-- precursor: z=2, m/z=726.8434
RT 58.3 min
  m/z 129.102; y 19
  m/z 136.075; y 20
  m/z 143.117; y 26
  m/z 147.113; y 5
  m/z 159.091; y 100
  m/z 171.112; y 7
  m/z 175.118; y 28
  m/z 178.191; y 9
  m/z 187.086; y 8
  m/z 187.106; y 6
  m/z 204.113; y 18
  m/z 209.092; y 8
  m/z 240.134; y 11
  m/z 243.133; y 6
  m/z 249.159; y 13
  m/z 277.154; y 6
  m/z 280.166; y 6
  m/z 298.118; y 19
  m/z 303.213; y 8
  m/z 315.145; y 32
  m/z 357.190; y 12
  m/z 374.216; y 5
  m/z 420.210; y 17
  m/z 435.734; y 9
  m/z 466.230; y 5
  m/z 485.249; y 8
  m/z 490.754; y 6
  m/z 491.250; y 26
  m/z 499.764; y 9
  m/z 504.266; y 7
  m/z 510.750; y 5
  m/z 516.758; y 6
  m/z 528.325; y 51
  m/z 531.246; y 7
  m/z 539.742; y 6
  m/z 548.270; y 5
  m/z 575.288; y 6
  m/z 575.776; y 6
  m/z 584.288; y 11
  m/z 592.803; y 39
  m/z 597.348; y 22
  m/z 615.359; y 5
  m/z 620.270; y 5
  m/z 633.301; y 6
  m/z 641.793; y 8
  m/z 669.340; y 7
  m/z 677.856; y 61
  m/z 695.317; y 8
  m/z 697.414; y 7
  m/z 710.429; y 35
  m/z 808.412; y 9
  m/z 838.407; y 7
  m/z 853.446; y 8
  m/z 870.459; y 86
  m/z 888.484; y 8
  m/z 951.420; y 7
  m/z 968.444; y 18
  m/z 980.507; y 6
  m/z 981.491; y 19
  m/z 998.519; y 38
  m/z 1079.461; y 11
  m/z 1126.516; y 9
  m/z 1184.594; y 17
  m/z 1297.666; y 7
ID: GIWQC[+57.0215]LS[+79.9663]PQKR, probability 99%
Elemental formula: C60H98N19O19PS; Mass error: -1.5 ppm; Matched intensity: 65%; Bond coverage: 8 of 10; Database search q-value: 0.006; Protein match: RPE-retinal G protein-coupled receptor (RGR, P47804)
Identified fragments:
  m/z 129.102; y 19; ann unassigned
  m/z 136.075; y 20; ann unassigned
  m/z 143.117; y 26; ann a(2)
  m/z 147.113; y 5; ann unassigned
  m/z 159.091; y 100; ann Imm-W
  m/z 171.112; y 7; ann b(2)
  m/z 175.118; y 28; ann y(1)
  m/z 178.191; y 9; ann unassigned
  m/z 187.086; y 8; ann unassigned
  m/z 187.106; y 6; ann unassigned
  m/z 204.113; y 18; ann unassigned
  m/z 209.092; y 8; ann unassigned
  m/z 240.134; y 11; ann unassigned
  m/z 243.133; y 6; ann unassigned
  m/z 249.159; y 13; ann unassigned
  m/z 277.154; y 6; ann unassigned
  m/z 280.166; y 6; ann unassigned
  m/z 298.118; y 19; ann unassigned
  m/z 303.213; y 8; ann y(2)
  m/z 315.145; y 32; ann int WQ
  m/z 357.190; y 12; ann b(3)
  m/z 374.216; y 5; ann unassigned
  m/z 420.210; y 17; ann unassigned
  m/z 435.734; y 9; ann y(7)-H3PO4++
  m/z 466.230; y 5; ann unassigned
  m/z 485.249; y 8; ann b(4)
  m/z 490.754; y 6; ann unassigned
  m/z 491.250; y 26; ann unassigned
  m/z 499.764; y 9; ann y(8)-H3PO4++
  m/z 504.266; y 7; ann unassigned
  m/z 510.750; y 5; ann unassigned
  m/z 516.758; y 6; ann unassigned
  m/z 528.325; y 51; ann y(4)
  m/z 531.246; y 7; ann unassigned
  m/z 539.742; y 6; ann y(8)-H2O++
  m/z 548.270; y 5; ann unassigned
  m/z 575.288; y 6; ann unassigned
  m/z 575.776; y 6; ann unassigned
  m/z 584.288; y 11; ann unassigned
  m/z 592.803; y 39; ann y(9)-H3PO4++
  m/z 597.348; y 22; ann y(5)-H3PO4
  m/z 615.359; y 5; ann unassigned
  m/z 620.270; y 5; ann unassigned
  m/z 633.301; y 6; ann unassigned
  m/z 641.793; y 8; ann y(9)++
  m/z 669.340; y 7; ann unassigned
  m/z 677.856; y 61; ann prec-H3PO4++
  m/z 695.317; y 8; ann y(5)
  m/z 697.414; y 7; ann unassigned
  m/z 710.429; y 35; ann y(6)-H3PO4
  m/z 808.412; y 9; ann y(6)
  m/z 838.407; y 7; ann unassigned
  m/z 853.446; y 8; ann unassigned
  m/z 870.459; y 86; ann y(7)-H3PO4
  m/z 888.484; y 8; ann unassigned
  m/z 951.420; y 7; ann y(7)-NH3
  m/z 968.444; y 18; ann y(7)
  m/z 980.507; y 6; ann unassigned
  m/z 981.491; y 19; ann unassigned
  m/z 998.519; y 38; ann y(8)-H3PO4
  m/z 1079.461; y 11; ann y(8)-NH3
  m/z 1126.516; y 9; ann unassigned
  m/z 1184.594; y 17; ann y(9)-H3PO4
  m/z 1297.666; y 7; ann y(10)-H3PO4

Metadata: Sampled organism(s): Homo sapiens. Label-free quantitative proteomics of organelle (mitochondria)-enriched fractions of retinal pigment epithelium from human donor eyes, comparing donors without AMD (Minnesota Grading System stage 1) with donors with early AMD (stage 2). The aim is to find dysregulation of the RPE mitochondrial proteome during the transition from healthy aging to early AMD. Sample details: material: retinal pigment epithelium, organelle-enriched fraction; clinical group: early AMD (Minnesota Grading System stage 2). The protease used was trypsin. Instrument of acquisition: Orbitrap Fusion Lumos.